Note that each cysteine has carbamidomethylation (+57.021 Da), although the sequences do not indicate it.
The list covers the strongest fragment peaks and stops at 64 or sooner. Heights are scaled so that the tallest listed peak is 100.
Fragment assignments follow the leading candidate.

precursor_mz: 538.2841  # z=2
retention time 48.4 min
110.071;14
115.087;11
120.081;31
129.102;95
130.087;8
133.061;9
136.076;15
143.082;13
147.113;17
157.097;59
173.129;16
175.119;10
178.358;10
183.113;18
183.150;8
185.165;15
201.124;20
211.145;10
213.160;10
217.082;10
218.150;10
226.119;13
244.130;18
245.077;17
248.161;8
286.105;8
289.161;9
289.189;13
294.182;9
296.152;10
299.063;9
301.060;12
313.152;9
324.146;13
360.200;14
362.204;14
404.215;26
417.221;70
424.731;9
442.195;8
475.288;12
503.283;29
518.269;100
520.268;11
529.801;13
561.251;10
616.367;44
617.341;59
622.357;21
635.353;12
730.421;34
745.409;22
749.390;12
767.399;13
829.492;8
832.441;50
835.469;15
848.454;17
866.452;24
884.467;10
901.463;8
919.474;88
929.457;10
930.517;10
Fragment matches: 147.113 -> y(1) +K, 218.150 -> y(2) +A, 289.189 -> y(3) +A, 404.215 -> y(4) +D, 503.283 -> y(5) +V, 616.367 -> y(6) +L, 745.409 -> y(7) +E, 832.441 -> y(8) +S, 919.474 -> y(9) +S, 157.097 -> b(1) +[Carbamyl]-L, 244.130 -> b(2) +S, 929.457 -> b(9), 130.087 -> y(1)-NH3, 201.124 -> y(2)-NH3, 901.463 -> y(9)-H2O, 226.119 -> b(2)-H2O, 313.152 -> b(3)-H2O, 442.195 -> b(4)-H2O, 129.102 -> a(1), 115.087 -> int(AA-CO), 143.082 -> int(AA), 185.165 -> int(LV-CO), 213.160 -> int(LV), 217.082 -> int(SE)
Match: [Carbamyl]-LSSELVDAAK, 0.85; or other, 0.15
Chemical formula: C45H78N12O18
Theoretical neutral mass: 1074.5557 Da
Error: -1.9 ppm

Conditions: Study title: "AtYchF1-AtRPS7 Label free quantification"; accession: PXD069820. The sample material stems from Arabidopsis thaliana. Recorded for this sample: material: whole seedlings; time: 11 days old. Proteins were cut into peptides with trypsin. The spectra come from Orbitrap Fusion Lumos, and fragmentation was by HCD.